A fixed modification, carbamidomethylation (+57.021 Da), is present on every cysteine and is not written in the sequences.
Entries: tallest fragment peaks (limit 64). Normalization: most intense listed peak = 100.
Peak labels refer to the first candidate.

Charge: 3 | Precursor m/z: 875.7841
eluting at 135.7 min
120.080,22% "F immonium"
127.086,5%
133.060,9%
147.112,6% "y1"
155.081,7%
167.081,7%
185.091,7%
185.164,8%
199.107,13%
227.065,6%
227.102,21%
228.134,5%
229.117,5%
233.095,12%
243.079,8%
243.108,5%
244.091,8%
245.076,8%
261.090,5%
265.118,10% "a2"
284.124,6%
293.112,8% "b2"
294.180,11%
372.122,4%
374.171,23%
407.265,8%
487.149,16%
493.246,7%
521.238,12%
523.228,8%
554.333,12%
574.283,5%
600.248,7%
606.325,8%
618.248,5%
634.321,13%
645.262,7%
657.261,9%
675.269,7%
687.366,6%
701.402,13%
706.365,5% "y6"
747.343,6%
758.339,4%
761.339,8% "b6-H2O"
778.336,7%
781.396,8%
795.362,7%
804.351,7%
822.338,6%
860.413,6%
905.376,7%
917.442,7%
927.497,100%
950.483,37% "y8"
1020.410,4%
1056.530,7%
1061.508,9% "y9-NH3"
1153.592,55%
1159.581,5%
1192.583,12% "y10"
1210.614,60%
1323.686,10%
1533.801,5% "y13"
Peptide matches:
* EYLPFESLILDLNQPFDVTE[+14.0157]TK, 20%
* EYLPFESLILDLNQPFD[+14.0157]VTETK, 15%
Same sequence; the site is what is uncertain.
Neutral mass: 2624.330 Da

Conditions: Species of origin: Staphylococcus aureus. Proteins were cut into peptides with trypsin. Spectra were acquired on Orbitrap Fusion Lumos.